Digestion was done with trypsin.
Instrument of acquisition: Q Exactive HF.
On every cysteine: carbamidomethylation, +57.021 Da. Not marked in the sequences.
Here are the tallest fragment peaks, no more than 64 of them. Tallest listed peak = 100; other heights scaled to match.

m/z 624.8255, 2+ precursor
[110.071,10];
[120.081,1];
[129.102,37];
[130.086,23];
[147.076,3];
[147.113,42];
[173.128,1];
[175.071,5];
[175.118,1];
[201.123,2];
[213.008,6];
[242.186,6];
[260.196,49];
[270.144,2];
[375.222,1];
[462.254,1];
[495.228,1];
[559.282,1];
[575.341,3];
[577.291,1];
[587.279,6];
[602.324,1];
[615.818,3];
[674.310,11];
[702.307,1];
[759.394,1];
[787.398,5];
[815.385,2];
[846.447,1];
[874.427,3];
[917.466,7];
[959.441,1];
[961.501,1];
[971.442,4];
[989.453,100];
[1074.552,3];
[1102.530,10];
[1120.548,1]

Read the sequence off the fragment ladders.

Precursor (2+) at m/z 624.8255: neutral mass 1247.636 Da.

Start at 19.018 (water plus a proton) and follow the y series from the C-terminus:
y1 147.113: +128.095 = K
y2 260.196: +113.083 = L/I
y3 375.222: +115.026 = D
y4 462.254: +87.032 = S
y5 575.341: +113.087 = L/I
y? 961.501: +386.160 = residues left unassigned
Last y ion to MH+: 287.14 = tentatively M + R, or T + W, order unknown

Beginning at a proton (1.007), read the b ions from the N-terminus:
b2 175.071: +174.064 = tentatively S + S
b? 559.282: +384.211 = residues left unassigned
b? 674.310: +115.028 = D
b? 787.398: +113.088 = L/I
b? 874.427: +87.029 = S
b? 989.453: +115.026 = D
b? 1102.530: +113.077 = L/I
What is left from the last b ion to MH+ less water: 128.10 = K

From b 175.071, y 961.501 and the neutral mass: 113.08 = L/I
From b 559.282, y 961.501 and the neutral mass: 271.13 = tentatively D + R, order unknown

Together the steps give <174.064>L<271.13>DLSDLK, with each open stretch written as its mass. Mass does not tell L from I, so L stands for either.

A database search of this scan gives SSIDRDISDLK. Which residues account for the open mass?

SS weighs 174.064, for the gap of 174.064.
DR weighs 271.128, for the gap of 271.13.
Its calculated mass is 1247.636 Da, and the precursor gives 1247.636.

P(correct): 99%
Fragment annotation: {"129.10": "y1-H2O", "130.09": "y1-NH3", "147.08": "a2", "147.11": "y1", "173.13": "int SI-CO", "175.07": "b2", "201.12": "int SI", "242.19": "y2-H2O", "260.20": "y2", "270.14": "b3-H2O", "375.22": "y3", "462.25": "y4", "495.23": "b9(2+)", "559.28": "b5", "575.34": "y5", "615.82": "parent-H2O(2+)", "674.31": "b6", "759.39": "a7", "787.40": "b7", "874.43": "b8", "961.50": "y8", "971.44": "b9-H2O", "989.45": "b9", "1102.53": "b10"}